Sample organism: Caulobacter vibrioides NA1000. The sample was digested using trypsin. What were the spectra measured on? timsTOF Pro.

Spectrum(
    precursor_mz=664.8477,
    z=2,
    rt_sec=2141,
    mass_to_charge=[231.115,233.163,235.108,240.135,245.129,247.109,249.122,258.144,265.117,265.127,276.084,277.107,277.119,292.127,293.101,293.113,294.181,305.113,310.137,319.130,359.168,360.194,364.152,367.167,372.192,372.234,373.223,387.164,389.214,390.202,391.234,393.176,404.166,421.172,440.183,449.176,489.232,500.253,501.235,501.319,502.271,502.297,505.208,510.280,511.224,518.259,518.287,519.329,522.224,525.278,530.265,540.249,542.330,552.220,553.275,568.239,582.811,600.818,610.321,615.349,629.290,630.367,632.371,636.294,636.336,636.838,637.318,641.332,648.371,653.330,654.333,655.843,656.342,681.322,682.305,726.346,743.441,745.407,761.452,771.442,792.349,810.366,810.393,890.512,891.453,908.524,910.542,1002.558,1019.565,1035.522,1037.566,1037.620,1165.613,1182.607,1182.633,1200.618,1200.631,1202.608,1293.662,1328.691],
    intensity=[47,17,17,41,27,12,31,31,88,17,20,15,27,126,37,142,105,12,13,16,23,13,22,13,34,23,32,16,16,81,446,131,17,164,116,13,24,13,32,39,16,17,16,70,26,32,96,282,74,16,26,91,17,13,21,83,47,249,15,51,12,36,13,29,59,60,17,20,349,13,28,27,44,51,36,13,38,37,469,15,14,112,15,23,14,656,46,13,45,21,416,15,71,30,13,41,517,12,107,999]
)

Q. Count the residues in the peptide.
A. Its length is 11 residues.

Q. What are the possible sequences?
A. GAYEFLEKPFK (prob. 99%)

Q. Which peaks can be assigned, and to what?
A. p = 1328.691 | y7 = 908.524 | y9 = 1200.631 | y6 = 761.452 | y3 = 391.234 | y8 = 1037.566 | y5 = 648.371 | y4 = 519.329 | y9^2 = 600.818 | b4 = 421.172 | YE internal = 293.113 | a4 = 393.176 | b3 = 292.127 | YEF internal = 440.183 | b7 = 810.366 | y2 = 294.181 | a5 = 540.249 | YE-CO internal = 265.117 | b5 = 568.239 | EFL internal = 390.202 | y8-H2O^2 = 510.280 | y10^2 iso1 = 636.838 | y10^2 = 636.336 | b6 = 681.322 | p-H2O^2 iso1 = 656.342 | EK-H2O internal = 240.135 | y4-H2O = 501.319 | y6-H2O = 743.441 | y5-H2O = 630.367 | EFL-H2O internal = 372.192 | b9^2 = 518.259 | y3-H2O = 373.223 | EF-CO internal = 249.122 | EK internal = 258.144 | p-H2O^2 = 655.843 | PF internal = 245.129 | EF internal = 277.119 | y7-H2O = 890.512 | AYE internal = 364.152 | b9 = 1035.522 | AY internal = 235.108 | y4-NH3 = 502.297 | b7-H2O = 792.349 | a6 = 653.330

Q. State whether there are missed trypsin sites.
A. No site was missed.